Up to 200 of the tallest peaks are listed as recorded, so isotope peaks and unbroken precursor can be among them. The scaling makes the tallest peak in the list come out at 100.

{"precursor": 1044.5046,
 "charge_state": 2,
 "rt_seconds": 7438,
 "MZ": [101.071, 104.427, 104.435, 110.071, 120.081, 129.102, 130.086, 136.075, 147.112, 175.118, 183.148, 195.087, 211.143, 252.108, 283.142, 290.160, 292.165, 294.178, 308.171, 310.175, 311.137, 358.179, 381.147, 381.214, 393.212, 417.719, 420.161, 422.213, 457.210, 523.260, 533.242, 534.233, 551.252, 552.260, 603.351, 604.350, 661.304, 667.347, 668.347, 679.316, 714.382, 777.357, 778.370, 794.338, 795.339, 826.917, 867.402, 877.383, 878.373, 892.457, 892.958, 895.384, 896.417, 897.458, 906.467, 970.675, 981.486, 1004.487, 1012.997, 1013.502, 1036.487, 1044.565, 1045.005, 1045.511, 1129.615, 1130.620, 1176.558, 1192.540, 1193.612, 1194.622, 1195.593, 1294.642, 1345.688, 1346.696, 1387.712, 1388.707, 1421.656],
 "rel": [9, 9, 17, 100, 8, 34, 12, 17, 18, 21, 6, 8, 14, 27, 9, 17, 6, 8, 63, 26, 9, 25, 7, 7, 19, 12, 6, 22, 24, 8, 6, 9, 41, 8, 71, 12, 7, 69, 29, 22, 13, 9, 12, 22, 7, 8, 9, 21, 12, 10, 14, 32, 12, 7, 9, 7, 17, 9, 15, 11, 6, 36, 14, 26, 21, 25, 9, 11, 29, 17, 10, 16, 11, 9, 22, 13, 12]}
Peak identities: 147.112 y_1+ +K, 310.175 y_2+ +Y, 457.210 y_3+ +M(ox), 667.347 y_5+ +PL, 1193.612 y_10+, 308.171 b_3+ +LGH, 422.213 b_4+ +N, 551.252 b_5+ +E, 679.316 b_6+ +Q, 794.338 b_7+ +D, 895.384 b_8+ +T, 1192.540 b_11+ +PSL, 1421.656 b_13+ +TQ, 129.102 y_1-H2O+, 130.086 y_1-NH3+, 292.165 y_2-H2O+, 393.212 y_3-CH4SO+, 603.351 y_5-CH4SO+, 778.370 y_6-NH3+, 1129.615 y_10-CH4SO+, 1345.688 y_12-CH4SO+, 290.160 b_3-H2O+, 533.242 b_5-H2O+, 534.233 b_5-NH3+, 661.304 b_6-H2O+, 877.383 b_8-H2O+, 878.373 b_8-NH3+, 523.260 a_5+, 183.148 int(PL-CO), 195.087 int(GH), 211.143 int(PL), 252.108 int(HN), 358.179 int(PLM(ox)), 381.147 int(HNE), 101.071 imm Q, 110.071 imm H, 136.075 imm Y, 552.260 b_5+ iso1, 604.350 y_5-CH4SO+ iso1, 668.347 y_5+ iso1, 795.339 b_7+ iso1, 1130.620 y_10-CH4SO+ iso1, 1194.622 y_10+ iso1, 1346.696 y_12-CH4SO+ iso1
ID: LGHNEQDTPSLTQPLM(ox)YK
Assignment confidence: almost certain, 99%
Precursor mass error: -2.3 ppm | Intensity explained: 70% | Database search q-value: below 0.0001 | Taxon: Bordetella bronchiseptica | Order not shown by the fragments: L1-H3, P9-L11, T12-Q13, P14-L15

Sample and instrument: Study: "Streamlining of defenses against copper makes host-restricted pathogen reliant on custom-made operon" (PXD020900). Organism: Bordetella bronchiseptica. The sample: material: cells; medium: Stainer-Scholte medium. The digestion used trypsin. MS used: Q Exactive.